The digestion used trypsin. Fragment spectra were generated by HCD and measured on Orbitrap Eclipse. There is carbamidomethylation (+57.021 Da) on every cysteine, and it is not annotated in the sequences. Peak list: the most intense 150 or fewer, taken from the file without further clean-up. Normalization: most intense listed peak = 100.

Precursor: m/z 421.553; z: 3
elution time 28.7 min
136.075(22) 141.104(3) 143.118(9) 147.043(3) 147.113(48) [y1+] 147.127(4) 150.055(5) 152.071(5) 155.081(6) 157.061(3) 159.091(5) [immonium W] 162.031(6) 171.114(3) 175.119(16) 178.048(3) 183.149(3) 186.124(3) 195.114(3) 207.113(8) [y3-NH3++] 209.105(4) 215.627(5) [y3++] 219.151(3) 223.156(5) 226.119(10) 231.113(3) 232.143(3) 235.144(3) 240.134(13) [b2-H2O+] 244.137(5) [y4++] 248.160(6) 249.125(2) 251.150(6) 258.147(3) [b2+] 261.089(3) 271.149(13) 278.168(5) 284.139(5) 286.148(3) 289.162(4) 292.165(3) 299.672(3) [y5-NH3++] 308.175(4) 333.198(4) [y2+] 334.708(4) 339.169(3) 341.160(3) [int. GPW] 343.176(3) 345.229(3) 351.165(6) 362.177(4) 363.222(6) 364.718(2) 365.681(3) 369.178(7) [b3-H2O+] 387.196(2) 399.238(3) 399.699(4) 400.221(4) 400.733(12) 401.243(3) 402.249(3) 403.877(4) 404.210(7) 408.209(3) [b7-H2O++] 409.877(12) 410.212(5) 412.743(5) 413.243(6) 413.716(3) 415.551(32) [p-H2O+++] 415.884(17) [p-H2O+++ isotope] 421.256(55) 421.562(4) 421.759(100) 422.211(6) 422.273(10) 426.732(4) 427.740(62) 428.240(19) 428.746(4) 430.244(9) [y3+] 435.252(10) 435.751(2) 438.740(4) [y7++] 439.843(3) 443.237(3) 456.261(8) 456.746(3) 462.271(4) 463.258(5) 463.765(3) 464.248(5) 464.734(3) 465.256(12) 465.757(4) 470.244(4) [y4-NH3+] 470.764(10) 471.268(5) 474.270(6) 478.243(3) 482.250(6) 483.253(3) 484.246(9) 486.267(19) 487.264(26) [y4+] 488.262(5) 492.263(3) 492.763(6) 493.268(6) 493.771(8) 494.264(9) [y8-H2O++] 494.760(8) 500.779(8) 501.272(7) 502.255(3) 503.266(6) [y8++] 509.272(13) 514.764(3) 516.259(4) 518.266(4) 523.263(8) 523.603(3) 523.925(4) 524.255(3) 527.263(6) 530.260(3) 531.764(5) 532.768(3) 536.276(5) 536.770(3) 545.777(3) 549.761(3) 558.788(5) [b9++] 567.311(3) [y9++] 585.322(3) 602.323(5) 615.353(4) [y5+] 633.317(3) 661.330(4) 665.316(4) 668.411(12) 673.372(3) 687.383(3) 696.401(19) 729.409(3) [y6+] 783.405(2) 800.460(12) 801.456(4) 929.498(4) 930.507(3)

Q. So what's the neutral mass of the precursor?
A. Neutral mass: 1261.637 Da; formula: (m/z − 1.00728) × 3.

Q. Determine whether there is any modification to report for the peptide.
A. None to report.

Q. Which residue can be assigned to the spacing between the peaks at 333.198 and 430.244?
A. Gap: 97.046 | Match: proline (P) | Residue mass: 97.053

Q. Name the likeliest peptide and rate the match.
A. EKEFNKGPWK [firm, 99%]

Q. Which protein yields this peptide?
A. DNA damage-binding protein 1 (Ddb1, A0A9J7FL88), residues 211 to 220.

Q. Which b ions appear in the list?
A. b2 and b9.

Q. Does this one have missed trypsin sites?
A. 2 skipped, after K2 and K6.